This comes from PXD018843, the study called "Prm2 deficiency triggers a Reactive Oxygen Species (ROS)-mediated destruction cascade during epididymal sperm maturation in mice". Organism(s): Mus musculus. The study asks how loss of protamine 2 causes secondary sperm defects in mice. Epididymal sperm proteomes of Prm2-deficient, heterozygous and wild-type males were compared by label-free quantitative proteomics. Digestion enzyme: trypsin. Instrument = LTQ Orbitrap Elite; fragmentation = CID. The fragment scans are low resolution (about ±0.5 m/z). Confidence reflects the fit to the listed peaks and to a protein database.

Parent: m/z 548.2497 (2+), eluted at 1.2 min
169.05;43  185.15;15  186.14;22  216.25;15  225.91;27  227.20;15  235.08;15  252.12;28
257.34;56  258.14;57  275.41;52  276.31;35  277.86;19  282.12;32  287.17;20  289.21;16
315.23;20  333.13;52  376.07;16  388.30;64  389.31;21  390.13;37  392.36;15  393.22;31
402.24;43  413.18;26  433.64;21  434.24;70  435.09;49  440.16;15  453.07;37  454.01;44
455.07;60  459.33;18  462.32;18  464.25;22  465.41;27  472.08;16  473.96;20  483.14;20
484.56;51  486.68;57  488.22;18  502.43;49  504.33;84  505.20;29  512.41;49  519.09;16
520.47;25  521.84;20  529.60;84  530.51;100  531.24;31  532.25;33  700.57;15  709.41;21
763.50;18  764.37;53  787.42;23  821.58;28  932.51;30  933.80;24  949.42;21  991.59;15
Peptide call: NAM[+15.9949]NM[+15.9949]NLQK (98%)
Theoretical neutral mass: 1094.4849 Da | Error: -0.0 ppm | Share of listed intensity explained: 18% | Bond coverage: 6 of 8 | Source protein: Ciliary microtubule inner protein 4 (Cimip4, Q9D9J2) | Protein positions: 243-251 | Organism: Mus musculus | Order taken from the database: N1-A2, N4-M5
Annotated peaks:
| m/z | ion |
|---|---|
| 275.41 | y(2) |
| 388.30 | y(3) |
| 502.43 | y(4) |
| 763.50 | y(6) |
| 186.14 | b(2) |
| 333.13 | b(3) |
| 821.58 | b(7) |
| 949.42 | b(8) |
| 169.05 | b(2)-NH3 |
| 315.23 | b(3)-H2O |
| 389.31 | y(3) iso1 |